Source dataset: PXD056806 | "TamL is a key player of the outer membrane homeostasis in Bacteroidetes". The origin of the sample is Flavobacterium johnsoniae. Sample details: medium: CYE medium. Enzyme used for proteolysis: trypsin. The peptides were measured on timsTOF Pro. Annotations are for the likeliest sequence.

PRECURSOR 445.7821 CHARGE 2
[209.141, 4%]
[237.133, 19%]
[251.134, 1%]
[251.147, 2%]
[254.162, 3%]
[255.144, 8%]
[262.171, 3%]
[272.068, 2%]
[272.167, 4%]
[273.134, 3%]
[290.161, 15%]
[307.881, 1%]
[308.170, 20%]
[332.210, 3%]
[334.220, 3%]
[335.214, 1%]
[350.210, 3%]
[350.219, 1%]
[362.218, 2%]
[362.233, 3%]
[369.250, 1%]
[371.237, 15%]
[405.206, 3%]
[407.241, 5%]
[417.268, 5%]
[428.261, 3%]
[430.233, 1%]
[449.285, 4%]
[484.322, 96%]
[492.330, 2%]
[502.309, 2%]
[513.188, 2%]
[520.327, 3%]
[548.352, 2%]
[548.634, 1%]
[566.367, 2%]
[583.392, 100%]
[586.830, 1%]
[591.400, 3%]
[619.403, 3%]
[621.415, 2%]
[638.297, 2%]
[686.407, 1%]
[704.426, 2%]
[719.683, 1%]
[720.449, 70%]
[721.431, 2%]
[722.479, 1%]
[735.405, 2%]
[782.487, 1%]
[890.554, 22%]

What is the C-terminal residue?
R (arginine).

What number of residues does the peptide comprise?
It has 8 residues.

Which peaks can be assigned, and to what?
209.141: internal HV-CO
237.133: internal HV
254.162: y2-H2O
255.144: y2-NH3
272.167: y2
290.161: b3-H2O
308.170: b3
350.219: internal IHV
371.237: y3
407.241: b4
417.268: y7++
449.285: internal HVLV
484.322: y4
492.330: a5
502.309: b5-H2O
520.327: b5
566.367: y5-NH3
583.392: y5
619.403: b6
720.449: y6
890.554: p

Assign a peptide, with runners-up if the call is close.
GIHVLVPR, very strong, 99%

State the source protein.
3-methyl-2-oxobutanoate dehydrogenase (2-methylpropanoyl-transferring) (BKM63_21700, A0A1J7BMX7), residues 606 to 613 (not unique: other genes encoding it, 1).

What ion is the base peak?
The ion observed at m/z 583.392 is y5. It represents the last 5 residues (VLVPR), charge 1+.